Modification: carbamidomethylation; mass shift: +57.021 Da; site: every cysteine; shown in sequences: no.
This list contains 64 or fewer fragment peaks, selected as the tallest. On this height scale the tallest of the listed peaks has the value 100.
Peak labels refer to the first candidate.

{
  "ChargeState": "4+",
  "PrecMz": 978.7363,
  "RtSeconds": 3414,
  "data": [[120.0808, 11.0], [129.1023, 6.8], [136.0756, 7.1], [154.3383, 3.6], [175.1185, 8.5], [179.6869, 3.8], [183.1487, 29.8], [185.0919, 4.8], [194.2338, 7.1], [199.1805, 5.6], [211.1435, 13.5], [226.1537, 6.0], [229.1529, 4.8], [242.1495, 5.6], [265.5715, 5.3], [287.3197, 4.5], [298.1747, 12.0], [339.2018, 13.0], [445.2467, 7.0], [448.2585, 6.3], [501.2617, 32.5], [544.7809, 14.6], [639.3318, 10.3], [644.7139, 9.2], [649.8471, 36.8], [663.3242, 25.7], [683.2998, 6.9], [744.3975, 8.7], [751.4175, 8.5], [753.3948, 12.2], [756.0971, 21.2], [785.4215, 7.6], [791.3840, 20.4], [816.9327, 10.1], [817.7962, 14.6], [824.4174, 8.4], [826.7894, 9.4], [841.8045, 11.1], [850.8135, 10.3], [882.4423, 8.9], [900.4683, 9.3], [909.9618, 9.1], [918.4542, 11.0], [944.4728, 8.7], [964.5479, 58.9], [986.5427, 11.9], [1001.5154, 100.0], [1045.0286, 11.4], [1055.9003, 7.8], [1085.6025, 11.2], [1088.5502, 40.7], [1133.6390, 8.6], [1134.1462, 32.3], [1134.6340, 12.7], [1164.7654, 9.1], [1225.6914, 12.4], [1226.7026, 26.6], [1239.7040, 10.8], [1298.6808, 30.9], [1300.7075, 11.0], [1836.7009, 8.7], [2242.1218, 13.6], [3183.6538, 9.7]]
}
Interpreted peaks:
m/z 175.12: y1 +R
m/z 445.25: y4 +AAQ
m/z 663.32: y6 +SM
m/z 791.38: y7 +Q
m/z 1001.52: y9 +PL
m/z 501.26: y9++
m/z 1088.55: y10 +S
m/z 544.78: y10++
m/z 1298.68: y12 +PL
m/z 649.85: y12++
m/z 639.33: b11++
m/z 816.93: b14++ +NLQ
m/z 882.44: b15++ +M
m/z 918.45: b8-NH3
m/z 944.47: b17-H2O++
m/z 1045.03: b19-NH3++
m/z 183.15: int(PL-CO)
m/z 185.09: int(SP)
m/z 211.14: int(PL)
m/z 242.15: int(QL)
m/z 298.17: int(PLS)
m/z 339.20: int(PLQ)
m/z 120.08: imm(F)
Peptide candidates:
#1 QTIAHQQQQLTNLQMAAVTMGFGDPLSPLQSMAAQR as its M+1 isotope, 50%
#2 QTIAHQQQQLTN[+0.9840]LQMAAVTMGFGDPLSPLQSMAAQR, 20%
Neutral mass: 3910.916 Da (M+1 peak)

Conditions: Organism(s): Homo sapiens. Digestion enzyme: trypsin. The fragmentation method was HCD.